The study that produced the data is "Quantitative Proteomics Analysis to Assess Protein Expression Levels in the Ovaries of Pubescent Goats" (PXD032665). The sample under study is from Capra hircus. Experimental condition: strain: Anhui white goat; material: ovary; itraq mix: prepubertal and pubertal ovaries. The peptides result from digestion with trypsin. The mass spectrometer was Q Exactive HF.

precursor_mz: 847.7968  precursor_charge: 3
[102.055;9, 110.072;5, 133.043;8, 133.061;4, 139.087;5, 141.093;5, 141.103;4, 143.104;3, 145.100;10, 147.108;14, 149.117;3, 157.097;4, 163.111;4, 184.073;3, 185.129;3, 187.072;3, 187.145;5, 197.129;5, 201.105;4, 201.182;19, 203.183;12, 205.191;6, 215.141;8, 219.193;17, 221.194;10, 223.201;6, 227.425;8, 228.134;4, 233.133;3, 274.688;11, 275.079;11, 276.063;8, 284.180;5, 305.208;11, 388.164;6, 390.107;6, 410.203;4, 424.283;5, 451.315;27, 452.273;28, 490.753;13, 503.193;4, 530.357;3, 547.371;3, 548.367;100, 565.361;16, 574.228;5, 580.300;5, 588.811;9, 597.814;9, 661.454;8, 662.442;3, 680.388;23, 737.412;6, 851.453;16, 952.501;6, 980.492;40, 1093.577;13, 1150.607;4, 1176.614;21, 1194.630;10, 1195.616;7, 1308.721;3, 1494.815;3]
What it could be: {"[iTRAQ8plex]-FLDGNELTLADC[Carbamidomethyl]NLLPK[iTRAQ8plex]": 0.99}
Modifications: an iTRAQ 8-plex tag on the N-terminus, carbamidomethylation on C12 and an iTRAQ 8-plex tag on K17; Elemental formula: C99[13C]14H185N27[15N]2O34S; Error: -3.3 ppm; Intensity explained: 60%; Cleavages seen: 11 of 16; Residues whose order the peaks leave open: L9-L14
What each peak is:
[102.055;9 "immonium E", 110.072;5 "?", 133.043;8 "immonium C(cam)", 133.061;4 "?", 139.087;5 "?", 141.093;5 "?", 141.103;4 "?", 143.104;3 "?", 145.100;10 "?", 147.108;14 "?", 149.117;3 "?", 157.097;4 "?", 163.111;4 "?", 184.073;3 "?", 185.129;3 "int(LA)", 187.072;3 "int(AD)", 187.145;5 "?", 197.129;5 "?", 201.105;4 "?", 201.182;19 "?", 203.183;12 "?", 205.191;6 "?", 215.141;8 "?", 219.193;17 "?", 221.194;10 "?", 223.201;6 "?", 227.425;8 "?", 228.134;4 "int(NL)", 233.133;3 "?", 274.688;11 "y2²⁺", 275.079;11 "int(C[Carbamidomethyl]N)", 276.063;8 "int(DC[Carbamidomethyl])", 284.180;5 "?", 305.208;11 "?", 388.164;6 "int(C[Carbamidomethyl]NL)", 390.107;6 "int(DC[Carbamidomethyl]N)", 410.203;4 "?", 424.283;5 "a1", 451.315;27 "y1", 452.273;28 "b1", 490.753;13 "?", 503.193;4 "?", 530.357;3 "y2-H2O", 547.371;3 "?", 548.367;100 "y2", 565.361;16 "b2", 574.228;5 "?", 580.300;5 "?", 588.811;9 "?", 597.814;9 "?", 661.454;8 "y3", 662.442;3 "?", 680.388;23 "b3", 737.412;6 "b4", 851.453;16 "b5", 952.501;6 "a6", 980.492;40 "b6", 1093.577;13 "b7", 1150.607;4 "?", 1176.614;21 "b8-H2O", 1194.630;10 "b8", 1195.616;7 "?", 1308.721;3 "?", 1494.815;3 "?"]